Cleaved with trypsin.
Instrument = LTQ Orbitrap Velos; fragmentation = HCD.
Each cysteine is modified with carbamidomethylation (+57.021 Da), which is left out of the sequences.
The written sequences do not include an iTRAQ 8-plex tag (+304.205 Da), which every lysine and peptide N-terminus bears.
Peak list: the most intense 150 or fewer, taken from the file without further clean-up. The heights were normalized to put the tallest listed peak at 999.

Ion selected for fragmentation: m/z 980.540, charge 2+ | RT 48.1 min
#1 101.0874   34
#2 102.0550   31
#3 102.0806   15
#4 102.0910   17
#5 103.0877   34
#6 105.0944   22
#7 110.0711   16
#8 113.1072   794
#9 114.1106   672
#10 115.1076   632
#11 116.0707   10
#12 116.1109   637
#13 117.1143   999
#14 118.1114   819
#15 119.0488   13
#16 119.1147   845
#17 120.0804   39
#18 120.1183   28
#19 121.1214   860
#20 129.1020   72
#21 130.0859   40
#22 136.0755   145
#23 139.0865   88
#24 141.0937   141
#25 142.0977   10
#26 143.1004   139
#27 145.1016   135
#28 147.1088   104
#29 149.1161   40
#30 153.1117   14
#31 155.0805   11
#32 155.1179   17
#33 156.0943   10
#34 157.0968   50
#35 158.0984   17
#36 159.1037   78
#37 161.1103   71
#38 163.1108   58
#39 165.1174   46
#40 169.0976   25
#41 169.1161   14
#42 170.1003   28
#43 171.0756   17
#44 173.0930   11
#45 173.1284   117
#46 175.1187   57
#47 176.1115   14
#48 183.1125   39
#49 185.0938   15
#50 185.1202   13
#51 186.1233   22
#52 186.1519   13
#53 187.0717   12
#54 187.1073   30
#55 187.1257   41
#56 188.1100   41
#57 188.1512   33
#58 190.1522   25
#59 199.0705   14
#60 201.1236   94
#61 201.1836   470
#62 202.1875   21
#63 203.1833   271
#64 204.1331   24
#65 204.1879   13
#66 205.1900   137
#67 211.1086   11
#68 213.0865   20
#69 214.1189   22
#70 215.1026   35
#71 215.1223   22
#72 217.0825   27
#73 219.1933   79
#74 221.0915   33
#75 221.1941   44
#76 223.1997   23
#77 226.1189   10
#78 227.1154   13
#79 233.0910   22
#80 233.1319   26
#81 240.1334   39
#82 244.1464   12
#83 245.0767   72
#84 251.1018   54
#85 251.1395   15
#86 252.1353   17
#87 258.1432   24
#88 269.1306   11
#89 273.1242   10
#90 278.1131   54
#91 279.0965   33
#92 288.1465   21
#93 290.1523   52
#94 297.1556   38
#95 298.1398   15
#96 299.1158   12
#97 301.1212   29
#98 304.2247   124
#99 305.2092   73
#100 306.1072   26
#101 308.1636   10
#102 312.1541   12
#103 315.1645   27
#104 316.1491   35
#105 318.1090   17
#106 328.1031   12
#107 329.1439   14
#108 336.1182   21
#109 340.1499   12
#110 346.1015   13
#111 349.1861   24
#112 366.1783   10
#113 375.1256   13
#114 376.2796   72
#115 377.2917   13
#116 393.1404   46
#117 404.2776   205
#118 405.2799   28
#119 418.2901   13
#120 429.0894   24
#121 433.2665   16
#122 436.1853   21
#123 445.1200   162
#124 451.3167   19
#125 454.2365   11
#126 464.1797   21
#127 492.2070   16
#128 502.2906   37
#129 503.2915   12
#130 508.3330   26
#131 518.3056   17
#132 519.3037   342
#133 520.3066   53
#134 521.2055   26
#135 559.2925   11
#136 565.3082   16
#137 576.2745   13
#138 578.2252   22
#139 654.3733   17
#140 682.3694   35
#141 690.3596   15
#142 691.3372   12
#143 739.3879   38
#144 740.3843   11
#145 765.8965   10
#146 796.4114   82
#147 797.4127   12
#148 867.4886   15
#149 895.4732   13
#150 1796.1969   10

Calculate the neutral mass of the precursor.
Multiplying (m/z − 1.00728) by 2 gives a neutral mass of 1959.065 Da.

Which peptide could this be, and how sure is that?
VDYGGVTVDELGK
Posterior probability: 0.99

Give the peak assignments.
102.0550 = immonium E | 113.1072 = tag reporter | 114.1106 = tag reporter | 115.1076 = tag reporter | 116.1109 = tag reporter | 117.1143 = tag reporter | 118.1114 = tag reporter | 119.1147 = tag reporter | 120.1183 = tag reporter | 121.1214 = tag reporter | 136.0755 = immonium Y | 305.2092 = whole tag | 376.2796 = a1 | 404.2776 = b1 | 405.2799 = b1 isotope | 451.3167 = y1 | 508.3330 = y2 | 519.3037 = b2 | 520.3066 = b2 isotope | 654.3733 = a3 | 682.3694 = b3 | 739.3879 = b4 | 740.3843 = b4 isotope | 796.4114 = b5 | 797.4127 = b5 isotope | 867.4886 = a6 | 895.4732 = b6

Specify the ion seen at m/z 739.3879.
At m/z 739.3879: b4, corresponding to the first 4 residues (VDYG), charge 1+.